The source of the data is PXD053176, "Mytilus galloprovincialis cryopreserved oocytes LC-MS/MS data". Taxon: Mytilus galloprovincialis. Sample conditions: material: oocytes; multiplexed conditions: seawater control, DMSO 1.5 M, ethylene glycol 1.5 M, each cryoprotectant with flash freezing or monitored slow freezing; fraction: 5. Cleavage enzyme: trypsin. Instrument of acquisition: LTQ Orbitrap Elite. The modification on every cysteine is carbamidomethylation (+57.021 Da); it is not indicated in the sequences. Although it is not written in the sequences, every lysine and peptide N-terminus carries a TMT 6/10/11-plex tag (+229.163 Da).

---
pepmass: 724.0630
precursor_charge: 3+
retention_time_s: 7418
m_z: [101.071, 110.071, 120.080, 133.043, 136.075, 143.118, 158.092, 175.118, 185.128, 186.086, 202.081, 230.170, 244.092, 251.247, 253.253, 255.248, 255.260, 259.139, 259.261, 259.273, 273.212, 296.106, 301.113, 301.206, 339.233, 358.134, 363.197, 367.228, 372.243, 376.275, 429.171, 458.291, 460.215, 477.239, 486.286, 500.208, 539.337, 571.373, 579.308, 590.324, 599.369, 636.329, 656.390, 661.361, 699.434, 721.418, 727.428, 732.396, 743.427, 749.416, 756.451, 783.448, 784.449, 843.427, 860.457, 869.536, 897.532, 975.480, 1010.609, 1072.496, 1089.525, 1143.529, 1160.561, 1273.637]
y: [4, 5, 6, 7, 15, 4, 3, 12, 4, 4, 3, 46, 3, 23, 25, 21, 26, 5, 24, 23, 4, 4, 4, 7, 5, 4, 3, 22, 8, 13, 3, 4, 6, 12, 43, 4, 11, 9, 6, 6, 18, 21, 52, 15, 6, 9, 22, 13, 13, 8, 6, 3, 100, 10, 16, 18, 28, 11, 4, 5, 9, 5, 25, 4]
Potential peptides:
1) AANIGAGLIANDQAAINSTR (secure)
Modified residues: only the fixed ones
Chemical formula: C88[13C]4H157N28[15N]O31
Precursor error: -1.5 ppm
Intensity explained: 65%
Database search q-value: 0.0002
Protein: Long-chain-fatty-acid--CoA ligase (MGAL_10B018154, A0A8B6BMF4)
Residues: 115-134
Species: Mytilus galloprovincialis
Order not shown by the fragments: S18-T19
Assignments: imm(Q) 101.071; y1-NH3+ 158.092; y1+ 175.118; internal-IA 185.128; internal-AN 186.086; internal-NS 202.081; cleaved tag 230.170; internal-DQ 244.092; y2-NH3+ 259.139; a1+ 273.212; internal-AND 301.113; b1+ 301.206; internal-NDQ 358.134; y3+ 363.197; b2+ 372.243; internal-ANDQ 429.171; a3+ 458.291; y4-NH3+ 460.215; y4+ 477.239; b3+ 486.286; a4+ 571.373; y5+ 590.324; b4+ 599.369; b5+ 656.390; y6+ 661.361; a6+ 699.434; b6+ 727.428; y7+ 732.396; a7+ 756.451; b7+ 784.449; y8-NH3+ 843.427; y8+ 860.457; a8+ 869.536; b8+ 897.532; y9+ 975.480; b9+ 1010.609; y10-NH3+ 1072.496; y10+ 1089.525; y11-NH3+ 1143.529; y11+ 1160.561; y12+ 1273.637